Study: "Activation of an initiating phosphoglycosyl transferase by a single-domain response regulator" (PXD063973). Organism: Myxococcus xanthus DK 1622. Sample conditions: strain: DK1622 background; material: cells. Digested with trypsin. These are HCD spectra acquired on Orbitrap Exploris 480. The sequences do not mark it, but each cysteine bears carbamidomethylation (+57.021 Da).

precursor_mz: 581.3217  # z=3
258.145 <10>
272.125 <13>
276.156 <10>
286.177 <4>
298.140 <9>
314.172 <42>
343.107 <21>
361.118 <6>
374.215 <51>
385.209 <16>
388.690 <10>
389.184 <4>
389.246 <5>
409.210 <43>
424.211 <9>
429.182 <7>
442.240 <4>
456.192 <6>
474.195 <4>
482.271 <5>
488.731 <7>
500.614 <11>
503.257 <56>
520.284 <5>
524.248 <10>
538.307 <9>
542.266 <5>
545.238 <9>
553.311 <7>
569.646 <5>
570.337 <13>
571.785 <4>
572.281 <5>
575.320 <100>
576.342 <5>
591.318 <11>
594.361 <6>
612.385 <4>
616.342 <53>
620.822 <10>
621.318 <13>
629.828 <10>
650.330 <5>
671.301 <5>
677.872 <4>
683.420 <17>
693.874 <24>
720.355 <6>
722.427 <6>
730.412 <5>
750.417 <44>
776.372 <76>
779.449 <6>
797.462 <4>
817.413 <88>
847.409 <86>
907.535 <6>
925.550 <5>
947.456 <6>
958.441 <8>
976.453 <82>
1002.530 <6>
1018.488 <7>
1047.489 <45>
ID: EILKQQGKPEAMLEK
Confidence in the match: toss-up
Next best: ELLKQQGKPEAMLEK (toss-up)
These differ only by I and L, which have the same mass.
Measured neutral mass: 1740.943 Da
Fragment assignments (first sequence):
276.156  y2
520.284  y4
591.318  y5
720.355  y6
817.413  y7
409.210  y7++
1002.530  y9
629.828  y11++
693.874  y12++
750.417  y13++
500.614  y13+++
538.307  y14+++
925.550  b8
258.145  y2-H2O
503.257  y4-NH3
620.822  y11-H2O++
621.318  y11-NH3++
594.361  b5-H2O
722.427  b6-H2O
779.449  b7-H2O
907.535  b8-H2O
575.320  prec-H2O+++
298.140  int. PEA
429.182  int. PEAM
442.240  int. KQQG
542.266  int. PEAML
Probably co-isolated: IAEACLEGAAR, charge 2, m/z 580.79; its peaks: b3 314.172, y4 374.215, b4 385.209, b5 545.238, y6 616.342, y7 776.372, y8 847.409, y9 976.453, y10 1047.489